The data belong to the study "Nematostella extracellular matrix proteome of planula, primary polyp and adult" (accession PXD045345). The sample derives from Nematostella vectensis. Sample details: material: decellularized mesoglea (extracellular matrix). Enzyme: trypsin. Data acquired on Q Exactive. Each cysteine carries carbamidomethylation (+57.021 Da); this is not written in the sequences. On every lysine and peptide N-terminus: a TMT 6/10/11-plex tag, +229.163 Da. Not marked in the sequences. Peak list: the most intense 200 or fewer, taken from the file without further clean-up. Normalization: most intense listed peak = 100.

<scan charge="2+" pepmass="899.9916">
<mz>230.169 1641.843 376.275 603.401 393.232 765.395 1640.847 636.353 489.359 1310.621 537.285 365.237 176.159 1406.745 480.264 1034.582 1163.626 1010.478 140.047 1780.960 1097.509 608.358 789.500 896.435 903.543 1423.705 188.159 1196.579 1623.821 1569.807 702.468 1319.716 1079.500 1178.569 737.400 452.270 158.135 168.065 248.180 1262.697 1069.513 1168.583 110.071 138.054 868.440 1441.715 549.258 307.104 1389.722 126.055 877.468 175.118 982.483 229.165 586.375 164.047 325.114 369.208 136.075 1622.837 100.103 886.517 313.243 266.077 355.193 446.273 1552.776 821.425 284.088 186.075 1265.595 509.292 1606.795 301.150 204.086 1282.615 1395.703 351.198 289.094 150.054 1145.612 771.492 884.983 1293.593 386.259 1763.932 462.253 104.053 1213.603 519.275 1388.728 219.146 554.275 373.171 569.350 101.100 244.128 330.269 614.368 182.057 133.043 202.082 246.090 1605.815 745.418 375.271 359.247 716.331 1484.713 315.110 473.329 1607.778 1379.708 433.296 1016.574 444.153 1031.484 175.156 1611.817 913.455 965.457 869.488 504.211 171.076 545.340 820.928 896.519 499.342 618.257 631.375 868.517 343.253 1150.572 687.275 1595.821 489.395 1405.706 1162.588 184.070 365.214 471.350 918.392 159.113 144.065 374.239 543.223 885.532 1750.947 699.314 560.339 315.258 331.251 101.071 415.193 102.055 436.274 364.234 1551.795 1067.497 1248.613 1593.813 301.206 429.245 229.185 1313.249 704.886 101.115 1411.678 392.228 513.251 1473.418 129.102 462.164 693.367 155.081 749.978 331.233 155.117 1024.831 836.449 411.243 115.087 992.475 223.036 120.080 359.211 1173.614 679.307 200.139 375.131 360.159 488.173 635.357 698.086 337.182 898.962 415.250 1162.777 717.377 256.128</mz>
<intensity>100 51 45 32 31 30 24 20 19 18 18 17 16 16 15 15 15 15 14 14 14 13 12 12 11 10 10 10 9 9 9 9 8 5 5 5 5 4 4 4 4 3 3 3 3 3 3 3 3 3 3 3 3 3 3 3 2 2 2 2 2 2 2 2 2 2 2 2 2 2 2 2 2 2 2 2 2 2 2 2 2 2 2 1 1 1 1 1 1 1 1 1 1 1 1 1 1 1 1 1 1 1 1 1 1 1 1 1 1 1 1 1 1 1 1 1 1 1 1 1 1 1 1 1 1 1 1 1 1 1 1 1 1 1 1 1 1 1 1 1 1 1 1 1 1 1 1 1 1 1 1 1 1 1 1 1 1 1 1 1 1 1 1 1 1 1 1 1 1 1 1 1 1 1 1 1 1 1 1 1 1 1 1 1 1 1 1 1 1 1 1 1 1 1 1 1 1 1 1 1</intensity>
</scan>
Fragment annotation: y_1 +K (376.275), y_2 +L (489.359), y_3 +N (603.401), y_4 +V (702.468), y_5 +S (789.500), y_6 +N (903.543), y_7 +M (1034.582), y_8 +E (1163.626), y_9 +V (1262.697), y_10 +G (1319.716), y_11 +S (1406.745), b_1 +Y (393.232), b_2 +S (480.264), b_3 +G (537.285), b_4 +V (636.353), b_5 +E (765.395), b_6 +M (896.435), b_7 +N (1010.478), b_8 +S (1097.509), b_9 +V (1196.579), b_10 +N (1310.621), b_11 +L (1423.705), y_1-NH3 (359.247), y_2-H2O (471.350), y_3-NH3 (586.375), y_5-H2O (771.492), y_6-H2O (885.532), y_6-NH3 (886.517), y_7-H2O (1016.574), y_8-H2O (1145.612), y_11-H2O (1388.728), y_11-NH3 (1389.722), b_2-H2O (462.253), b_3-H2O (519.275), b_7-H2O (992.475), b_8-H2O (1079.500), b_9-H2O (1178.569), b_10-NH3 (1293.593), b_11-H2O (1405.706), a_1 (365.237), a_3 (509.292), a_4 (608.358), a_5 (737.400), a_6 (868.440), a_7 (982.483), a_8 (1069.513), a_9 (1168.583), a_11 (1395.703), int. NS-H2O (184.070), int. NS (202.082), int. SGV (244.128), int. MN (246.090), int. NSV (301.150), int. VEM (360.159), int. SGVE (373.171), int. EMN (375.131), int. NSVN (415.193), int. EMNS (462.164), imm(E) (102.055), imm(M) (104.053), imm(Y) (136.075), cleaved tag (230.169)
Peptide call: YSGVEMNSVNLK - very high, 99%
Calculated mass: 1797.9701 Da; Precursor mass error: -0.8 ppm; Share of listed intensity explained: 65%; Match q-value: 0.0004; Measured neutral mass: 1797.969 Da; Residues whose order the peaks leave open: none